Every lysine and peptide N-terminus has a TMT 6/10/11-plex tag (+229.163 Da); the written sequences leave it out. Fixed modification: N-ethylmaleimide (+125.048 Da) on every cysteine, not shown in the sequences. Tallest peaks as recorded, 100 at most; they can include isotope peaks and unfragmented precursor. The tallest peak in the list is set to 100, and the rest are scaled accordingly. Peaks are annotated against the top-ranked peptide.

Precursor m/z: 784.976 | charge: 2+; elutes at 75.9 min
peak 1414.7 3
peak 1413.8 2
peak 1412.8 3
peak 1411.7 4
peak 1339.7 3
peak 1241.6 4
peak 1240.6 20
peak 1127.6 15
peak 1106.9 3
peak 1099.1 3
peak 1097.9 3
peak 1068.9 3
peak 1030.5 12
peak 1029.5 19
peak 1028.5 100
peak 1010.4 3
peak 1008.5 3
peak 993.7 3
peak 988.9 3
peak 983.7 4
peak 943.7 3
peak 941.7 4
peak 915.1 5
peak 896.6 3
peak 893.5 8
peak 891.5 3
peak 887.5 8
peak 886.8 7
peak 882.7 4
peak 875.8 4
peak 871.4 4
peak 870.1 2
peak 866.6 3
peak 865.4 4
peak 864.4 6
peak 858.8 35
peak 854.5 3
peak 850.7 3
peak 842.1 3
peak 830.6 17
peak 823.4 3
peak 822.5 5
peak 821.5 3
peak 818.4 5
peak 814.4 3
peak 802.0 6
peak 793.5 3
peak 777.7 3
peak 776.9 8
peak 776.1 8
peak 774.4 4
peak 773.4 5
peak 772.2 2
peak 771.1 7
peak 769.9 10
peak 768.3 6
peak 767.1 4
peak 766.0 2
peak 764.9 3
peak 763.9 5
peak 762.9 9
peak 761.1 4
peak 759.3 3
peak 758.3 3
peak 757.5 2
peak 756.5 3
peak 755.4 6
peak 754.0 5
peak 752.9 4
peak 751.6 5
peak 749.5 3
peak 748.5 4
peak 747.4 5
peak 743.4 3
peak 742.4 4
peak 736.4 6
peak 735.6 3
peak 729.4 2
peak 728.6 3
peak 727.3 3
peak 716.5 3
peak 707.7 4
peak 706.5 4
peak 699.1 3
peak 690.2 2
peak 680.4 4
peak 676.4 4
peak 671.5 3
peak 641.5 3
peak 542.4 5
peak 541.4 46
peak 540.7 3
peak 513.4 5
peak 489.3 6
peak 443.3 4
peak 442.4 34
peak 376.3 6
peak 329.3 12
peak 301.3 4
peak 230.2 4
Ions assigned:
a1	301.3
b1	329.3
b2	442.4
b2 13C	443.3
a3	513.4
b3	541.4
b3 13C	542.4
y6	676.4
y7	747.4
b5	751.6
parent-NH3²⁺	776.9
y8	818.4
b6	822.5
b6 13C	823.4
b7	893.5
y10-H2O	1010.4
y10	1028.5
y10 13C	1029.5
y11	1127.6
y12	1240.6
y12 13C	1241.6
Best candidate: VLVPLAAPSMSVR
P(correct): 0.99
Mods: only the fixed ones
Elemental formula: C68[13C]4H126N17[15N]O18S
Calculated monoisotopic mass: 1567.9323 Da
Intensity explained: 46%
Cleavages seen: 6 of 12
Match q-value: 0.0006
Taxon: Mus musculus
Measured neutral mass: 1567.937 Da

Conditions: Taxon: Mus musculus. Proteins were digested with trypsin. Data were collected with CID fragmentation on LTQ Orbitrap Velos. Fragment masses are of low resolution, good to about 0.5 m/z.